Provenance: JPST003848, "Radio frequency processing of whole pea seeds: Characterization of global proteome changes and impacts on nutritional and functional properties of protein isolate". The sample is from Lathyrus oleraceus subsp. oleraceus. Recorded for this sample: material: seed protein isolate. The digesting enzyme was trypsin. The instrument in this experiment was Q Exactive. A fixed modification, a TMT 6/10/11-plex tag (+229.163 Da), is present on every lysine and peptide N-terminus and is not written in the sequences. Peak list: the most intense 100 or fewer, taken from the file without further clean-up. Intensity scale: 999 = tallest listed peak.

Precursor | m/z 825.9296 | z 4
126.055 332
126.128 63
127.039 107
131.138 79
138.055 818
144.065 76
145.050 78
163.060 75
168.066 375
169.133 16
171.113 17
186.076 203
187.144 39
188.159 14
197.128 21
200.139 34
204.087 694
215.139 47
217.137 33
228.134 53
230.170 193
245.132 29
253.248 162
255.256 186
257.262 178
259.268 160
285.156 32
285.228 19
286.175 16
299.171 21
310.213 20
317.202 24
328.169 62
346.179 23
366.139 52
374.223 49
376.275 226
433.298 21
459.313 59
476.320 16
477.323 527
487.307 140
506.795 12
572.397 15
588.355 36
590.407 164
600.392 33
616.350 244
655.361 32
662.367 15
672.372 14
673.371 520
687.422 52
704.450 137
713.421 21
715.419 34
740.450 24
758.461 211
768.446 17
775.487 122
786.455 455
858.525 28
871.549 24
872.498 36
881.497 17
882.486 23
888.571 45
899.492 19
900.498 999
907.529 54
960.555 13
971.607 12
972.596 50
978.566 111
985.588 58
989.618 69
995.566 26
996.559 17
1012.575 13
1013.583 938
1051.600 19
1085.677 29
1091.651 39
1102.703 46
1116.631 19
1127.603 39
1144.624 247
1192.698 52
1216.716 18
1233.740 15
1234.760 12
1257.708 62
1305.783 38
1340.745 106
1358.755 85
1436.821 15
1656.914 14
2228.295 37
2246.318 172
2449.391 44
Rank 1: SGLEGLNLMLTLAN(HexNAc2Hex4)ITK (good)
PTMs: an N-glycan of composition HexNAc2Hex4 on N14; Chemical formula: C134[13C]8H244N24[15N]2O59S; Monoisotopic mass: 3299.6822 Da; Precursor mass error: +2.2 ppm; Share of listed intensity explained: 82%; From protein: p54 protein (p54, O49927); Species: Pisum sativum
Assigned peaks: b7 900.498, b8 1013.583, ox HexNAc fragment 138.055, ox HexNAc 204.087, y2 477.323, b5 673.371, b6 786.455, ox HexNAc-2H2O 168.066, b9 1144.624, b4 616.350, y1 376.275, y5-NH3 758.461, ox HexNAc-H2O 186.076, intact tag 230.170, Y0 2246.318, y3 590.407, b3 487.307, y4 704.450, y5 775.487, b11-H2O 1340.745, b11 1358.755, reporter 131.138, ox HexNAc fragment 144.065, y7 989.618, reporter 126.128, int(MLT-H2O) 328.169, b10 1257.708, a3 459.313, a8 985.588, int(LN) 228.134, y4-NH3 687.422, ox HexHexNAc 366.139, y7-NH3 972.596, b2 374.223, int(LT) 215.139, y8 1102.703, y6 888.571, Y1 2449.391, b9-NH3 1127.603, int(LT-CO) 187.144, a7 872.498, a4 588.355, int(LN-CO) 200.139, int(LM-CO) 217.137, int(GLN) 285.156, b5-H2O 655.361, int(LM) 245.132, y8-NH3 1085.677, b8-H2O 995.566, y6-NH3 871.549, b1 317.202, int(MLT) 346.179, b7-H2O 882.486, int(LT-H2O) 197.128, int(LAN) 299.171, a9 1116.631, y9-NH3 1216.716, int(GL) 171.113, b6-H2O 768.446, int(TLA) 286.175, y3-H2O 572.397, y9 1233.740, b14 1656.914, y7-H2O 971.607